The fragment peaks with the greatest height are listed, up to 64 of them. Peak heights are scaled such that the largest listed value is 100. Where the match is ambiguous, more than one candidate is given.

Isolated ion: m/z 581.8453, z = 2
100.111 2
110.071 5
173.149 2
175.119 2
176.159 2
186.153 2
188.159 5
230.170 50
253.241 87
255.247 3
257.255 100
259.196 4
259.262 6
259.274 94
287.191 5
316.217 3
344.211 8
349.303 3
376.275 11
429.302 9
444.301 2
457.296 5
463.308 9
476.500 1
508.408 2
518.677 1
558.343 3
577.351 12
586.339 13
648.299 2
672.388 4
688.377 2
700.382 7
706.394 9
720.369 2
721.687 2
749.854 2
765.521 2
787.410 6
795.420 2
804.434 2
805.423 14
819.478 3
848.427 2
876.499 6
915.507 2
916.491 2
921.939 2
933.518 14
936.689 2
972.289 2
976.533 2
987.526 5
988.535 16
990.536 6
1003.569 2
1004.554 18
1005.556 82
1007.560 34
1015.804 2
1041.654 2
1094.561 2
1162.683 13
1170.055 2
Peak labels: 376.275 = y1 +K(tmt), 463.308 = y2 +S, 577.351 = y3 +N, 706.394 = y4 +E, 819.478 = y5 +L, 876.499 = y6 +G, 287.191 = b1 +(tmt)-G, 344.211 = b2 +G, 457.296 = b3 +L, 586.339 = b4 +E, 700.382 = b5 +N, 787.410 = b6 +S, 688.377 = y4-18, 259.196 = a1, 316.217 = a2, 429.302 = a3, 558.343 = a4, 672.388 = a5, 1162.683 = prec, 230.170 = intact tag
Leading candidate: (tmt)-GGLENSK(tmt)
Probability correct: 99%
Precursor mass error: +0.1 ppm

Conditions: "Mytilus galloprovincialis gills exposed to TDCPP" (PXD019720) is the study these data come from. Derived from Mytilus galloprovincialis. Recorded for this sample: run type: fraction series; material: gills; mixed conditions: control, solvent control (acetone) and TDCPP 10 µg/L at 7 and 28 days; extract: high pH reversed-phase peptide fraction; fraction: fraction 4. Digestion was done with trypsin. Instrument for these spectra: LTQ Orbitrap Elite.